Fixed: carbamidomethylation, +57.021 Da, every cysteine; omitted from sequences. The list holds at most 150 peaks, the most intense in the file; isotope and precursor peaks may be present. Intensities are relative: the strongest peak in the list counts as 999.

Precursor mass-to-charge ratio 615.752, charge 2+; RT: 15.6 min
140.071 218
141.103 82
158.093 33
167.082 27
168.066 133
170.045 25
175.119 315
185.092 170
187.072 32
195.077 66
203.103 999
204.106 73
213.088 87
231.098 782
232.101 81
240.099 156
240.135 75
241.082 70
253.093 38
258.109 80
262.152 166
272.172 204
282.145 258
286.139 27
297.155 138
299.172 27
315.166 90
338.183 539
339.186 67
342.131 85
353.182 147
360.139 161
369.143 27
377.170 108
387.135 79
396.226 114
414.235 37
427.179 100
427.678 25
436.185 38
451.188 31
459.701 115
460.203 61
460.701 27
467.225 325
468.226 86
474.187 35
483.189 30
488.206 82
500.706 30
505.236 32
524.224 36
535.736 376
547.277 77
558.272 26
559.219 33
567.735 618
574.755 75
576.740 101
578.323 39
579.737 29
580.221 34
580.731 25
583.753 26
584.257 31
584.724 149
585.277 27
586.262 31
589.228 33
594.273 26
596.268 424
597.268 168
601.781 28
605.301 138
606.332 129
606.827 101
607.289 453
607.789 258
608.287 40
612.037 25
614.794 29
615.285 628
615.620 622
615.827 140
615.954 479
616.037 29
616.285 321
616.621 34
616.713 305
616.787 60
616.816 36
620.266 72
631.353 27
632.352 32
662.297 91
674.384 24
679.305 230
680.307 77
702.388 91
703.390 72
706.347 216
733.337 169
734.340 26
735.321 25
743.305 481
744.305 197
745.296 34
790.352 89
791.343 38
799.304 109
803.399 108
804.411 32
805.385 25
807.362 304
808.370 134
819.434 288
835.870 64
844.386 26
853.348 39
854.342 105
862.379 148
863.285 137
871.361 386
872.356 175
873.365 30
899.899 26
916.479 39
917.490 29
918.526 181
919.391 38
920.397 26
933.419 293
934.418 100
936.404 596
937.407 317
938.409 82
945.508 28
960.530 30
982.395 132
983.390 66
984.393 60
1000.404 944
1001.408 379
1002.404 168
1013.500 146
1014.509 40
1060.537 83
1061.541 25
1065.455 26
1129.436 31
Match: TEEQM(+15.99)EEYR (99%)
Molecular formula: C49H75N13O22S
Calculated monoisotopic mass: 1229.4870 Da
Neutral mass: 1229.489 Da
Peak identities: 175.119 y1 +R, 338.183 y2 +Y, 467.225 y3 +E, 596.268 y4 +E, 743.305 y5 +M(+15.99), 871.361 y6 +Q, 436.185 y6 2+, 1000.404 y7 +E, 500.706 y7 2+, 231.098 b2 +TE, 360.139 b3 +E, 158.093 y1-NH3, 679.305 y5-CH4SO, 807.362 y6-CH4SO, 853.348 y6-H2O, 854.342 y6-NH3, 427.179 y6-H2O 2+, 936.404 y7-CH4SO, 982.395 y7-H2O, 1065.455 y8-CH4SO, 213.088 b2-H2O, 342.131 b3-H2O, 203.103 a2, 583.753 precursor-CH4SO 2+, 240.099 internal EQ-H2O, 258.109 internal EQ, 204.106 a2 13C, 232.101 b2 13C, 339.186 y2 13C, 427.678 y6-H2O 2+ 13C, 468.226 y3 13C, 584.257 precursor-CH4SO 2+ 13C, 597.268 y4 13C, 680.307 y5-CH4SO 13C, 744.305 y5 13C, 808.370 y6-CH4SO 13C, 872.356 y6 13C, 873.365 y6 13C2, 937.407 y7-CH4SO 13C, 938.409 y7-CH4SO 13C2, 983.390 y7-H2O 13C, 984.393 y7-H2O 13C2, 1001.408 y7 13C, 1002.404 y7 13C2

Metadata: organism=Homo sapiens. A COFRADIC protocol is applied to enrich ubiquitinated peptides from a native human Jurkat cell lysate and map endogenous ubiquitination sites without tagged ubiquitin or remnant antibodies. A single lysate was processed and its COFRADIC fractions were analysed separately by LC-MS/MS. Protein amino groups acetylated, ubiquitin removed by USP2 catalytic core, freed lysine amines chemically tagged; ubiquitinated peptides isolated by COFRADIC fractionation; LC-MS/MS on Q Exactive. Experimental condition: run type: fraction series; strain: Jurkat; material: cell lysate; extract: ubiquitinated peptides (COFRADIC enrichment); method: Q Exactive. enzyme=trypsin. Peptide fragmentation: HCD.